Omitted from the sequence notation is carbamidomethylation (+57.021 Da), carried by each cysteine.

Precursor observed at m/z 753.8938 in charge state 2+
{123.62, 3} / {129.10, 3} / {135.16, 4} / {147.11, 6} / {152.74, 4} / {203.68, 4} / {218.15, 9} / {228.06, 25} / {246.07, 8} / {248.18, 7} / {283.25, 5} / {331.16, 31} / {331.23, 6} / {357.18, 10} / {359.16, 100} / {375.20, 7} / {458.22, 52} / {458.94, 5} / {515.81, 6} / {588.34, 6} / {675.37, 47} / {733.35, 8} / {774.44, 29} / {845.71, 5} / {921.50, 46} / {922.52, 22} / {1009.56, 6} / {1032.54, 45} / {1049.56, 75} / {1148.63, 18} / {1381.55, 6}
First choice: [Carbamyl]-SDLVQFVSQELAK - high
Calculated mass: 1505.7726 Da; Precursor mass error: +0.3 ppm; Observed mass: 1505.773 Da; Order not shown by the fragments: S1-D2, Q9-E10
Fragment annotation: 359.16 = b3, 1049.56 = y9, 458.22 = b4, 675.37 = y6, 921.50 = y8, 1032.54 = y9-NH3, 331.16 = a3, 774.44 = y7, 228.06 = b2-H2O, 1148.63 = y10, 218.15 = y2, 733.35 = b6, 246.07 = b2, 375.20 = VQF internal, 147.11 = y1, 331.23 = y3, 588.34 = y5, 129.10 = y1-H2O

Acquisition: Species in the dataset: Spodoptera frugiperda and Trichoplusia ni. Sample details: strain: High Five; material: cells; extract: tryptic peptides, high pH reversed-phase prefractionated; method: MaxQuant Andromeda peak list, HCD FTMS. Enzymatic digestion was performed using trypsin. These are deconvoluted peaks, so an ion of higher charge, the precursor included, can appear at its 1+ m/z.